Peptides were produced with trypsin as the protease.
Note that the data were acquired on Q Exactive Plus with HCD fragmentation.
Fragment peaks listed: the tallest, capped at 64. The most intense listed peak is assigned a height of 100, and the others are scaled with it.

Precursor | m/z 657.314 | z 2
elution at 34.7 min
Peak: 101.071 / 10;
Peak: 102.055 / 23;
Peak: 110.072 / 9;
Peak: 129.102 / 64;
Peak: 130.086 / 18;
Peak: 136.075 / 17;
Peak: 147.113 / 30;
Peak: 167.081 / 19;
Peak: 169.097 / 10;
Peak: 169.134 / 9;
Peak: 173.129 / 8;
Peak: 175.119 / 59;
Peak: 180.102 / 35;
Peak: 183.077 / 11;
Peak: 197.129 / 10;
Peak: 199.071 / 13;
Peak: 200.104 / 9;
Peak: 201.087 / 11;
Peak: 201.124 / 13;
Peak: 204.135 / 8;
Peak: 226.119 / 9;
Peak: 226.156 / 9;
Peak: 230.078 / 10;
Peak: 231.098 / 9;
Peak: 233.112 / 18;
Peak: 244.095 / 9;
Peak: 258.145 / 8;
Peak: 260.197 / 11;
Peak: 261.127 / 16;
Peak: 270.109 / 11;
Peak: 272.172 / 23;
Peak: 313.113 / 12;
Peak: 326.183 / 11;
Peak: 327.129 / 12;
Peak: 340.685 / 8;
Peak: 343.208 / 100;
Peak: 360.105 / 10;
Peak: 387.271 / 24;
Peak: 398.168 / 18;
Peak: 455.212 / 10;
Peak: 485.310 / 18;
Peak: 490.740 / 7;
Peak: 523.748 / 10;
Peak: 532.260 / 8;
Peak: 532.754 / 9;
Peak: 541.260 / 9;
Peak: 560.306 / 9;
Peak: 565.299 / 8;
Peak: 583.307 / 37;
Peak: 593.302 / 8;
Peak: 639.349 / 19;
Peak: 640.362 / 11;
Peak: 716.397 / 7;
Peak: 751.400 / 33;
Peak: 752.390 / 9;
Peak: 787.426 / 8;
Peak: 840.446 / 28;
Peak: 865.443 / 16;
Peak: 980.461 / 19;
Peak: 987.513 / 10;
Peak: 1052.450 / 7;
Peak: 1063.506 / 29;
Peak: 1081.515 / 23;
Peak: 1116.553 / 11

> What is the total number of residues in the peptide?
Peptide length = 12 residues.

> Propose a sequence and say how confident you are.
KPIEDPANDTVD (prob. 99%)

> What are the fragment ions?
583.307 (b5) | 751.400 (b7) | 1063.506 (b10-H2O) | 1081.515 (b10) | 102.055 (E immonium) | 980.461 (b9) | 398.168 (int DPAN) | 233.112 (y2) | 865.443 (b8) | 455.212 (int PIED) | 532.754 (b10-NH3++) | 541.260 (b10++) | 226.156 (b2) | 340.685 (b6++) | 532.260 (b10-H2O++) | 565.299 (b5-H2O) | 490.740 (b9++)